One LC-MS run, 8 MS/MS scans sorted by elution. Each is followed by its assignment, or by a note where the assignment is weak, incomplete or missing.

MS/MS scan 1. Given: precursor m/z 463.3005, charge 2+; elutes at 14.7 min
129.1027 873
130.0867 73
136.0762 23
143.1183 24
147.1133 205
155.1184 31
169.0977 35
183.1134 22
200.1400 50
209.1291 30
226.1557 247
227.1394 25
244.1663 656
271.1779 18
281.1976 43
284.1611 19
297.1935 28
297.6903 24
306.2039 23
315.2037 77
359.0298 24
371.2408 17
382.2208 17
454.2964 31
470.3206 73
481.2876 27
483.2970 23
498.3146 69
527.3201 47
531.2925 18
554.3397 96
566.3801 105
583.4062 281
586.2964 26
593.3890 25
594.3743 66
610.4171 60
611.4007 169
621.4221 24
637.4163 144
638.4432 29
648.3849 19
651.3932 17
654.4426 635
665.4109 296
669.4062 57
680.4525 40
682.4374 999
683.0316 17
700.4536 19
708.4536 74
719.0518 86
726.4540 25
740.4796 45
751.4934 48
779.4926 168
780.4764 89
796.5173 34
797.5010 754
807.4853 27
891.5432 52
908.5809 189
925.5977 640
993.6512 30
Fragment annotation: y1 +K = 147.1133, y2 +P = 244.1663, y3 +A = 315.2037, y7 = 740.4796, y8 +G = 797.5010, b5 = 498.3146, b6 +I = 611.4007, b6++ = 306.2039, b7 +A = 682.4374, b8 +P = 779.4926, y1-H2O = 129.1027, y1-NH3 = 130.0867, y2-H2O = 226.1557, y2-NH3 = 227.1394, y3-H2O = 297.1935, y8-NH3 = 780.4764, b2-NH3 = 169.0977, b4-NH3 = 382.2208, b5-NH3 = 481.2876, b6-H2O = 593.3890, b6-NH3 = 594.3743, b6-NH3++ = 297.6903, b7-NH3 = 665.4109, a5 = 470.3206, a6 = 583.4062, a7 = 654.4426, a8 = 751.4934, p-H2O++ = 454.2964, p = 925.5977
Peptide call: KGGRVIAPK - strong
Precursor error: -0.5 ppm
Backbone bonds with an ion: 6 of 8

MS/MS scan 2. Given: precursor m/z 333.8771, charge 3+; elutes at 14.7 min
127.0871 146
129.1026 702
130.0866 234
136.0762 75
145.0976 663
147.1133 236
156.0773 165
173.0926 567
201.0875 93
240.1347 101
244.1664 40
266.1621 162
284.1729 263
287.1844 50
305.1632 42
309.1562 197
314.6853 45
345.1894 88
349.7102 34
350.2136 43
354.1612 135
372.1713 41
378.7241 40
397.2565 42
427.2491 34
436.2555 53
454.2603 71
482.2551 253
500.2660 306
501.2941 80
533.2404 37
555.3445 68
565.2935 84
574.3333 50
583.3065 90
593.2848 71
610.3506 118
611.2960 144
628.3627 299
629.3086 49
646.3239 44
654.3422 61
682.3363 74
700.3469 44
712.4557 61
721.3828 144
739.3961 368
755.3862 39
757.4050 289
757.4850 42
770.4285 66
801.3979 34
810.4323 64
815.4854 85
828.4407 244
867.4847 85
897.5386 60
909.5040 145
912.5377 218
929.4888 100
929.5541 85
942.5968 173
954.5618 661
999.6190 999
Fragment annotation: no ion series assigned
Peptide call: none found
A peptide near this m/z would explain some peaks: ATAEKCLHK/3 at m/z 334.18, with y1 = 147.1133, b2 = 173.0926, y2 = 284.1729, y3 = 397.2565, y4 = 500.2660, y5 = 628.3627, y6 = 757.4050, y7 = 828.4407, y8 = 929.4888

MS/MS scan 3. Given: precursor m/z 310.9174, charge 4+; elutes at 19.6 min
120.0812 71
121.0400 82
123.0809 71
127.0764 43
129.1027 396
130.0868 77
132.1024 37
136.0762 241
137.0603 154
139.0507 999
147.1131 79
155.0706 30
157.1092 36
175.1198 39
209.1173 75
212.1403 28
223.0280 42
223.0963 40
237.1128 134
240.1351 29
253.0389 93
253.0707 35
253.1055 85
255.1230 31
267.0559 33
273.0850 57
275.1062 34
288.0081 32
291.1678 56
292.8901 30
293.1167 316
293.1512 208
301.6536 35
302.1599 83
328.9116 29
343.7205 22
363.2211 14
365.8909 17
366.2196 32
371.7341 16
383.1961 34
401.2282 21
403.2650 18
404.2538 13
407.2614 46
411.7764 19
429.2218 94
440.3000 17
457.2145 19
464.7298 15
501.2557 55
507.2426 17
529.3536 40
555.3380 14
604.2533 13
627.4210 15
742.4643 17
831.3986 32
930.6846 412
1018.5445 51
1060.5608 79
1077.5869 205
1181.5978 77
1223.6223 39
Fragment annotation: no ion series assigned
Peptide call: no peptide assigned

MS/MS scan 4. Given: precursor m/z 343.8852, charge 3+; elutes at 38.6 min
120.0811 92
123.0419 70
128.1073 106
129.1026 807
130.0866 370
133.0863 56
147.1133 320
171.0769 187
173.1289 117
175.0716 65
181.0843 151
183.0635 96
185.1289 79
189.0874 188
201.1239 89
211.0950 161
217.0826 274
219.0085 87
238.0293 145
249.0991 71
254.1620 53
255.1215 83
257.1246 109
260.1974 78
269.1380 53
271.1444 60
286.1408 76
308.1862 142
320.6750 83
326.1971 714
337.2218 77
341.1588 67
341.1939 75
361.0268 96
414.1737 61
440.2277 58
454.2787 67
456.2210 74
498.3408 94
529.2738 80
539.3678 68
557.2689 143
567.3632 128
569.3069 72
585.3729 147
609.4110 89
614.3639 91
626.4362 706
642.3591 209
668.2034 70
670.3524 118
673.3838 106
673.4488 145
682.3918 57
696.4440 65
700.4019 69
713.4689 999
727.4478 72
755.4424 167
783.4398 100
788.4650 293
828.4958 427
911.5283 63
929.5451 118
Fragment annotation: y1 +K = 147.1133, y2 +I = 260.1974, y6++ = 337.2218, y7 +D = 788.4650, y1-H2O = 129.1026, y1-NH3 = 130.0866, b6-NH3++ = 320.6750
Peptide call: KLDGSRLIK - weak; else KLDGRSLIK - weak
The evidence is split between these peptides.

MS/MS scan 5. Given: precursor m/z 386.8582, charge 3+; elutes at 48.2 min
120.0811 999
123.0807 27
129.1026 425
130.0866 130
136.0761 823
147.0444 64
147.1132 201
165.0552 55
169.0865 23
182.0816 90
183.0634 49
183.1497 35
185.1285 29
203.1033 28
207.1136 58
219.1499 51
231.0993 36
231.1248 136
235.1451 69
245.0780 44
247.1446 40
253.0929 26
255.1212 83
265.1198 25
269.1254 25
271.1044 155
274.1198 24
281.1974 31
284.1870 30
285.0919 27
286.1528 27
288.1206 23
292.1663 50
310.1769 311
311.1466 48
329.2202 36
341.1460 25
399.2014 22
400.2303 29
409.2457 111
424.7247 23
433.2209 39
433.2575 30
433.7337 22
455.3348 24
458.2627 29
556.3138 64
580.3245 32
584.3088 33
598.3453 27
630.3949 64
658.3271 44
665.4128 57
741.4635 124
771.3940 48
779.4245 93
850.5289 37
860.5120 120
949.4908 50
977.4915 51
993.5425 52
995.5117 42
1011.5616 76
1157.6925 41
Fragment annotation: y1 +Y = 182.0816, y2 +C = 285.0919, y6 = 779.4245, y7++ +S = 433.7337, y8 +E = 995.5117, b8 = 977.4915, y7-H2O++ = 424.7247, a2 = 265.1198, a8 = 949.4908, immonium Y = 136.0761
Peptide call: YESPRKICY - strong
Precursor error: -1.0 ppm
Backbone bonds with an ion: 5 of 8
Taxon: Homo sapiens
Another precursor seems to contribute: KVTEGSFVYK/3 at m/z 386.54, with y1 = 147.1132, y2 = 310.1769, b3 = 329.2202, y3 = 409.2457, b4 = 458.2627, y4 = 556.3138

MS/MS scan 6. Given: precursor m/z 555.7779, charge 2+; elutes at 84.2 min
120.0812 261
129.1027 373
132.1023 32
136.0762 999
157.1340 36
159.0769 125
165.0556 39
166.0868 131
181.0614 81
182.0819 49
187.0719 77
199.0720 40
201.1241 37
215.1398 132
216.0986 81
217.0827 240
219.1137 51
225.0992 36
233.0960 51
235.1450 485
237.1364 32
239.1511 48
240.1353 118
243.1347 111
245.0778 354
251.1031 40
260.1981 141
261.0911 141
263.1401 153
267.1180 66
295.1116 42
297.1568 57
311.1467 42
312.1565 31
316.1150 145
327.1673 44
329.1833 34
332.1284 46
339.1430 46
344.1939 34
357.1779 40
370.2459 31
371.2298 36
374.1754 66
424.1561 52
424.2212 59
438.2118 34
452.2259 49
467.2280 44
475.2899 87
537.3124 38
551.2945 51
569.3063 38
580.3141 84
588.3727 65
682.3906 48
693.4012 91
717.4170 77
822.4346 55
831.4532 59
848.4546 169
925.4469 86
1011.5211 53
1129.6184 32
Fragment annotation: no ion series assigned
Peptide call: no peptide assigned

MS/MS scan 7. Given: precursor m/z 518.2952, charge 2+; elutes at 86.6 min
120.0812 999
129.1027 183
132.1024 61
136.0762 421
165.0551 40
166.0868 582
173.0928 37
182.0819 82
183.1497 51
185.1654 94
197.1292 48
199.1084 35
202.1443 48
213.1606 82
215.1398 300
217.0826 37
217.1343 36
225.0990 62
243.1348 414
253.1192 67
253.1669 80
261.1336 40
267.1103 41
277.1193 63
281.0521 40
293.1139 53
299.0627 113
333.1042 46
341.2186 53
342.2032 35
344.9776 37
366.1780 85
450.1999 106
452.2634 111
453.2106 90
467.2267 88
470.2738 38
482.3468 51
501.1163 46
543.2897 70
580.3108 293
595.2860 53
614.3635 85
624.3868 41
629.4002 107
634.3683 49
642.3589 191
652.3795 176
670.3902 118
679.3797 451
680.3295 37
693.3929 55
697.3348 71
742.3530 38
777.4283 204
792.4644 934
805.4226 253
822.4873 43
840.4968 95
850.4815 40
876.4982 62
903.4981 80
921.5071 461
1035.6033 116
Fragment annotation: y1 +L = 132.1024, b5 = 543.2897, b6 +V = 642.3589, b7 +Y = 805.4226, y2-H2O = 213.1606, a6 = 614.3635, a7 = 777.4283, immonium Y = 136.0762
Peptide call: SRVEAVYVL - strong
Precursor error: -0.2 ppm
Backbone bonds with an ion: 4 of 8
Taxon: Homo sapiens

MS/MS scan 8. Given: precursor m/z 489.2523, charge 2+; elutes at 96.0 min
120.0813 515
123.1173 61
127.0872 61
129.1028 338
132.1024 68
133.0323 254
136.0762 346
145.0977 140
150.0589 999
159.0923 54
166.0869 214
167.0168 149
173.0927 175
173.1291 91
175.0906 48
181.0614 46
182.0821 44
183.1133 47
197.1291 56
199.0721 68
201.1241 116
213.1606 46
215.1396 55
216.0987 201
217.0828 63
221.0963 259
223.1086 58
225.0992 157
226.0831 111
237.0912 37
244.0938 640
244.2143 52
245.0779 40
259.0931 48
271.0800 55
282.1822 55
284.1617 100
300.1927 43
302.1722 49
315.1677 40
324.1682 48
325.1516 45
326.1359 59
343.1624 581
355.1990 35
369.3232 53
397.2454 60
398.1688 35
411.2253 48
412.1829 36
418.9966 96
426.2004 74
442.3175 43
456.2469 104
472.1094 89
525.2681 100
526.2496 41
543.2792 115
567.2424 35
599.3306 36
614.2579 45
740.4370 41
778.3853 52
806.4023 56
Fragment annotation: y1 +M = 150.0589, y2 +A = 221.0963, b2 +NE = 244.0938, b3 +V = 343.1624, b4 +L = 456.2469, b5 +S = 543.2792, b2-H2O = 226.0831, b3-H2O = 325.1516, b3-NH3 = 326.1359, b5-H2O = 525.2681, b5-NH3 = 526.2496, a2 = 216.0987, a3 = 315.1677, int TA-CO = 145.0977, int TA = 173.0927, int LS-CO = 173.1291, int LS-H2O = 183.1133, int IT-H2O = 197.1291, int LS = 201.1241, int VL = 213.1606, int IT = 215.1396, int VLS-H2O = 282.1822, int SIT-H2O = 284.1617, int VLS = 300.1927, int SIT = 302.1722
Peptide call: NEVLSITAM - strong
Precursor error: +0.1 ppm
Backbone bonds with an ion: 6 of 8
Taxon: Homo sapiens

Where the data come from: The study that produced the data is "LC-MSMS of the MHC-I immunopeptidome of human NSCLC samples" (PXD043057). The sample material stems from Homo sapiens. Sample details: material: lung tumor tissue; clinical group: non-small cell lung carcinoma; extract: MHC class I immunoprecipitation (W6/32), eluted peptides. Digestion protocol: none (no protease). The mass spectrometer was orbitrap.